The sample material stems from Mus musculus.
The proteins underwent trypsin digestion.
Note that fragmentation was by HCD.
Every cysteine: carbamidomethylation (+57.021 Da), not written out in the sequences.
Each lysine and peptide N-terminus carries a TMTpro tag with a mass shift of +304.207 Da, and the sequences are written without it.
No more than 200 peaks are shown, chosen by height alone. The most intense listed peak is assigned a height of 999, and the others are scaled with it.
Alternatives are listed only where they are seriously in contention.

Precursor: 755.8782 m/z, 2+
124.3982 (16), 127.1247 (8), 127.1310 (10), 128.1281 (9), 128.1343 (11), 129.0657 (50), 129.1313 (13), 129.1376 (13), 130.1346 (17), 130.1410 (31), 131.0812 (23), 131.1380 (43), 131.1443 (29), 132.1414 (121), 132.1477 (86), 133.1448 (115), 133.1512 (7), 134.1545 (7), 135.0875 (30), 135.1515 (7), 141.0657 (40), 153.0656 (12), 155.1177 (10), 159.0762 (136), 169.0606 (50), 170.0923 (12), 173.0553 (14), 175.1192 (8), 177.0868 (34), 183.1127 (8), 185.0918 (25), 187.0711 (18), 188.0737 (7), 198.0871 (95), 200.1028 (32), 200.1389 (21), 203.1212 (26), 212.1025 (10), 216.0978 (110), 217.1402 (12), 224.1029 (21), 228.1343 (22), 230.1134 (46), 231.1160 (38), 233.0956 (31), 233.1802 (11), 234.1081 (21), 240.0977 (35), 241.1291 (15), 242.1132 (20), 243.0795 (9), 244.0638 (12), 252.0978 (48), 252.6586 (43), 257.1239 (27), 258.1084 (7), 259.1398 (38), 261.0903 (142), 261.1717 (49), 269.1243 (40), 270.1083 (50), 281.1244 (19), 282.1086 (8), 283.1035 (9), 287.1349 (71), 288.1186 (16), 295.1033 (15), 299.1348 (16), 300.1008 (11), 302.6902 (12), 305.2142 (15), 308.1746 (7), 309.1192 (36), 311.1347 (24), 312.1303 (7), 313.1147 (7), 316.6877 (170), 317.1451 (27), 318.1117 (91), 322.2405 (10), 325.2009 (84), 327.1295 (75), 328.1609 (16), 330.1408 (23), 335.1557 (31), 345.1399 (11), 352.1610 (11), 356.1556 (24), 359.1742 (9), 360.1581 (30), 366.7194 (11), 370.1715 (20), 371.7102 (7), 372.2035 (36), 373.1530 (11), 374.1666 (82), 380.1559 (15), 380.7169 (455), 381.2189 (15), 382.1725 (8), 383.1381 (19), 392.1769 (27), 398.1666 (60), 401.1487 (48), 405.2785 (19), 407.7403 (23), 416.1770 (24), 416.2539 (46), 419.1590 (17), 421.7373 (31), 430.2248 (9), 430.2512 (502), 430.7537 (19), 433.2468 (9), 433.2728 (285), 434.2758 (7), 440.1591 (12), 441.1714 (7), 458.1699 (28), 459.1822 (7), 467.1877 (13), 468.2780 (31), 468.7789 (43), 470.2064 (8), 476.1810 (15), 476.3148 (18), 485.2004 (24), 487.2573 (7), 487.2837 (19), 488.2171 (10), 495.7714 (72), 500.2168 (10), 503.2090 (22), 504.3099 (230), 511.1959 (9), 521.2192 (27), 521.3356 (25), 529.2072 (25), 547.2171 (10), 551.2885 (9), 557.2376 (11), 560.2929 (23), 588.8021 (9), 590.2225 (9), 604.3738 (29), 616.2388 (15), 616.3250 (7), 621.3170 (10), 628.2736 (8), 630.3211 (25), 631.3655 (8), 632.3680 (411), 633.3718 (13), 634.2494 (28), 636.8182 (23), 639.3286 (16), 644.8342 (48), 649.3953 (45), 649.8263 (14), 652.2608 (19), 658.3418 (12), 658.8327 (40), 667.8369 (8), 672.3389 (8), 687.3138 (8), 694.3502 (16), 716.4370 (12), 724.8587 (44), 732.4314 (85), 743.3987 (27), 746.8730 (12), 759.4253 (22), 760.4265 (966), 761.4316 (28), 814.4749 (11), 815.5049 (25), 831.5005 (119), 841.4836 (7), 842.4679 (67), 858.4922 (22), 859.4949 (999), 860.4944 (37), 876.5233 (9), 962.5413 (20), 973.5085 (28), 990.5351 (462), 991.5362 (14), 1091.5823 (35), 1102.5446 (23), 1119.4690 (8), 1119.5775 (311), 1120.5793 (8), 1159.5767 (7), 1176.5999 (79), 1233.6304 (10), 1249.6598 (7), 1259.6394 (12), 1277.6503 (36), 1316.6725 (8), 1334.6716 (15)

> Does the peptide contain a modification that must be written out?
No modification to report.

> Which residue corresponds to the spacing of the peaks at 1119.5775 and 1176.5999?
The observed gap, 57.0224, agrees with the residue mass of glycine (G), 57.0215.

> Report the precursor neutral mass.
The neutral mass is 1509.742 Da, from (m/z − 1.00728) × 2.

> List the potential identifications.
QAQQVMEGTGAS (confidence 99%)

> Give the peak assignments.
127.12,reporter
127.13,reporter
128.13,reporter
128.13,reporter
129.07,internal GA
129.13,reporter
129.14,reporter
130.13,reporter
130.14,reporter
131.14,reporter
131.14,reporter
132.14,reporter
132.15,reporter
133.14,reporter
133.15,reporter
134.15,reporter
135.15,reporter
159.08,y2-H2O
169.06,internal EG-H2O
177.09,y2
187.07,internal EG
200.10,internal AQ
200.14,internal QV-CO
203.12,internal VM-CO
212.10,internal TGA-H2O
216.10,y3-H2O
228.13,internal QV
230.11,internal TGA
231.12,internal VM
233.10,internal ME-CO
234.11,y3
243.08,internal ME-H2O
257.12,internal QQ
261.09,internal ME
270.11,internal EGT-H2O
287.13,internal GTGA
288.12,internal EGT
300.10,internal MEG-H2O
305.21,cleaved tag
317.15,y4-H2O
318.11,internal MEG
328.16,internal AQQ
335.16,y4
345.14,internal EGTG
359.17,internal QVM
360.16,internal VME
374.17,y5-H2O
392.18,y5
405.28,a1
419.16,internal MEGT
433.27,b1
434.28,b1 13C
476.31,a2
487.28,b2-NH3
488.22,internal QVME
503.21,y6-H2O
504.31,b2
521.22,y6
604.37,a3
632.37,b3
633.37,b3 13C
634.25,y7-H2O
652.26,y7
732.43,a4
743.40,b4-NH3
746.87,precursor-H2O++
760.43,b4
761.43,b4 13C
831.50,a5
841.48,b5-H2O
842.47,b5-NH3
859.49,b5
860.49,b5 13C
962.54,a6
973.51,b6-NH3
990.54,b6
991.54,b6 13C
1091.58,a7
1102.54,b7-NH3
1119.58,b7
1120.58,b7 13C
1159.58,b8-NH3
1176.60,b8
1249.66,a9
1259.64,b9-H2O
1277.65,b9
1334.67,b10